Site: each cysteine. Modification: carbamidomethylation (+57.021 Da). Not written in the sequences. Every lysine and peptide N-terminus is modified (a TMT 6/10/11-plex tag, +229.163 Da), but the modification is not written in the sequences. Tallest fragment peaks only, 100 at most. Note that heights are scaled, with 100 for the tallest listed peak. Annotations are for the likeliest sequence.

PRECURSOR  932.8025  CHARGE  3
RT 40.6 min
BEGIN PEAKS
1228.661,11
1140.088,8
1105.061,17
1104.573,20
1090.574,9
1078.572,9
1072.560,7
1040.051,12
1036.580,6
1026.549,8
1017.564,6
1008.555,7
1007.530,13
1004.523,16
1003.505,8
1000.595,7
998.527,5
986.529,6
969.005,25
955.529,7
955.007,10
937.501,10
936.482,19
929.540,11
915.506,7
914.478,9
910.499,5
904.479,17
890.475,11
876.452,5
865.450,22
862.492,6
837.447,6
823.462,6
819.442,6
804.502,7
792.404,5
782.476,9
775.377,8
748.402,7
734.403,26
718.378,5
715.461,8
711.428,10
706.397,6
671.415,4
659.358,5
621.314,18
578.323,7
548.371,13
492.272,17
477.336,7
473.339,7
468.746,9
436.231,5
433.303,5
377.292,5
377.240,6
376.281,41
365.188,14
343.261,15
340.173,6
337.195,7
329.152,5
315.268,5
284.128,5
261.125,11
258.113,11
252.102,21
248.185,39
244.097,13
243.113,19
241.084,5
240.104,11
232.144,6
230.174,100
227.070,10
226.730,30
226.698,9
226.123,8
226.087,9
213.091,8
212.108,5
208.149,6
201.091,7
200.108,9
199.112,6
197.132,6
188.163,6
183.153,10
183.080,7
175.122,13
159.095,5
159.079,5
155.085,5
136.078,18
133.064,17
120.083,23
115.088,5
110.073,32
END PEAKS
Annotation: [(120.083, "imm. F"), (133.064, "y1"), (230.174, "cleaved tag"), (243.113, "y2-H2O"), (244.097, "y2-NH3"), (261.125, "y2"), (329.152, "int(EAQ)"), (377.240, "b1"), (492.272, "b2"), (621.314, "b3"), (734.403, "b4"), (837.447, "a5"), (865.450, "b5"), (904.479, "b12²⁺"), (936.482, "b6"), (937.501, "b6 isotope"), (969.005, "b13²⁺"), (1004.523, "b14²⁺"), (1007.530, "b7"), (1040.051, "b15²⁺"), (1078.572, "b8"), (1104.573, "b16²⁺"), (1105.061, "b16²⁺ isotope"), (1140.088, "b17²⁺")]
Call: FDELMAAANEEKEAAEAQEQN
Confidence: near certain, 99%
Competing matches: n/a
Elemental formula: C112[13C]8H188N28[15N]2O44S | Matched intensity: 39% | Cleavages seen: 16 of 20 | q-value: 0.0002 | From protein: Alba DNA/RNA-binding protein (IRP5, Q9LP53) | Position in protein: 110-130 | Taxon: Arabidopsis thaliana | Order not fixed by the main ion series: N9-K12, Q18-E19

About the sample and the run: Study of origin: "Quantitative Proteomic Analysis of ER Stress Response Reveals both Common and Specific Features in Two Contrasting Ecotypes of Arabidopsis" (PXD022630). This sample is of Arabidopsis thaliana origin. The sample: material: whole seedlings. Digestion enzyme: trypsin. Measured on Q Exactive (HCD).